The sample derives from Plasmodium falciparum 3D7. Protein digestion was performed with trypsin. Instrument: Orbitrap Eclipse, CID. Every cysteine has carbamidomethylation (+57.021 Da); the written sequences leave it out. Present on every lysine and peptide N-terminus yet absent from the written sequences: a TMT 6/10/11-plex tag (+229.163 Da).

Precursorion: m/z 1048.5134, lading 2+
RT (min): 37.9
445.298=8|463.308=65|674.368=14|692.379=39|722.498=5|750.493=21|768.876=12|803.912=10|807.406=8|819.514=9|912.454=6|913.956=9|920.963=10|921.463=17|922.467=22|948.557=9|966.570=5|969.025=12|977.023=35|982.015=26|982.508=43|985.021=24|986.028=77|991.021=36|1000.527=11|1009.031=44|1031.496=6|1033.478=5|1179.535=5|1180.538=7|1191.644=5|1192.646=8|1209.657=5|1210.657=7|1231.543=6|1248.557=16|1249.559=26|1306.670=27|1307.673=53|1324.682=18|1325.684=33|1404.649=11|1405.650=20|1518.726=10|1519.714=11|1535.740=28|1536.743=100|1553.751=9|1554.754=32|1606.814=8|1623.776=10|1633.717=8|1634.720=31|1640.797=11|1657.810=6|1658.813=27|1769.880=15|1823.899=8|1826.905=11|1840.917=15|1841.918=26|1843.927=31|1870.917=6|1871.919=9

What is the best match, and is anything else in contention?
#1 YKS[+79.9663]ENEDNDSK	99%

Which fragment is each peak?
463.308 (y2) | 692.379 (y4) | 807.406 (y5) | 1179.535 (y8) | 750.493 (b2) | 1404.649 (b7) | 1633.717 (b9) | 445.298 (y2-H2O) | 674.368 (y4-H2O) | 1248.557 (y9-H3PO4) | 819.514 (b3-H3PO4) | 948.557 (b4-H3PO4) | 1191.644 (b6-H3PO4) | 1306.670 (b7-H3PO4) | 1535.740 (b9-H3PO4) | 722.498 (a2) | 1180.538 (y8+i) | 1192.646 (b6-H3PO4+i)

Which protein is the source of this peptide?
SRAP domain-containing protein, putative (PF3D7_1202100.1, Q8I624), residues 151 to 161 (other genes whose proteins hold it: 1).

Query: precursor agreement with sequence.
With a calculated m/z of 1048.5112, the error comes to +2.1 ppm.

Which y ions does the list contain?
y2, y4, y5 and y8.

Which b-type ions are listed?
b2, b7 and b9.